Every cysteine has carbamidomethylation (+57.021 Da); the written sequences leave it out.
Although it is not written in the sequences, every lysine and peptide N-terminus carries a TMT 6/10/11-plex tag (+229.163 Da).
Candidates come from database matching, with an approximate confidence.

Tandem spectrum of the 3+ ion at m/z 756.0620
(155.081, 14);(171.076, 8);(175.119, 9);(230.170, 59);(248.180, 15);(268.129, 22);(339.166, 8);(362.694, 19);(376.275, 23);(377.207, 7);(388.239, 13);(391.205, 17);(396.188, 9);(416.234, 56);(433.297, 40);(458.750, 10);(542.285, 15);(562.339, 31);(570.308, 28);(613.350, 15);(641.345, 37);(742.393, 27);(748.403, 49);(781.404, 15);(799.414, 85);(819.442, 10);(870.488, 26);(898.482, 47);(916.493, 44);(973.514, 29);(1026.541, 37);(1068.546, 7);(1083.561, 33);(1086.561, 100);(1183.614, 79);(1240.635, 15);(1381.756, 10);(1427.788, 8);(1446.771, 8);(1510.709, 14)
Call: GEPGATGVQGPP(+15.99)GPAGEEGK
Confidence in the match: fairly confident
Mods: oxidation on P12
Elemental formula: C91[13C]8H158N24[15N]2O34
Monoisotopic mass: 2265.1643 Da
Protein match: Collagen alpha-1(I) chain (Col1a1, P11087)
Protein's organism: Mus musculus
Observed mass: 2265.164 Da
Order taken from the database: G1-E2, P3-G4, G16-E17
Fragment matches: 155.081 = internal-PG | 171.076 = internal-P(+15.99)G | 230.170 = whole tag | 268.129 = internal-GPP(+15.99) | 339.166 = internal-P(+15.99)GPA | 376.275 = y1 | 388.239 = a2 | 396.188 = internal-QGPP(+15.99) | 416.234 = b2 | 433.297 = y2 | 458.750 = y7²⁺ | 562.339 = y3 | 570.308 = b4 | 613.350 = a5 | 641.345 = b5 | 742.393 = b6 | 748.403 = y5 | 781.404 = b7-H2O | 799.414 = b7 | 819.442 = y6 | 870.488 = a8 | 898.482 = b8 | 916.493 = y7 | 973.514 = y8 | 1026.541 = b9 | 1068.546 = y9-H2O | 1083.561 = b10 | 1086.561 = y9 | 1183.614 = y10 | 1240.635 = y11

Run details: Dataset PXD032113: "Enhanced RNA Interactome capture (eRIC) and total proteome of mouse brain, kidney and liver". The sample analysed here came from Mus musculus. Organ cryosections UV-crosslinked (254 nm) or not, lysed, poly(A) RNPs captured on LNA2.T beads and RNase-eluted; SP3 digestion, TMT10plex labelling, high-pH fractionation; nano-LC C18 on Orbitrap Fusion Lumos, positive DDA. The sample: strain: C57BL/6J; genotype: wild type. Peptides were generated by digestion with trypsin. The instrument used was Orbitrap Fusion Lumos.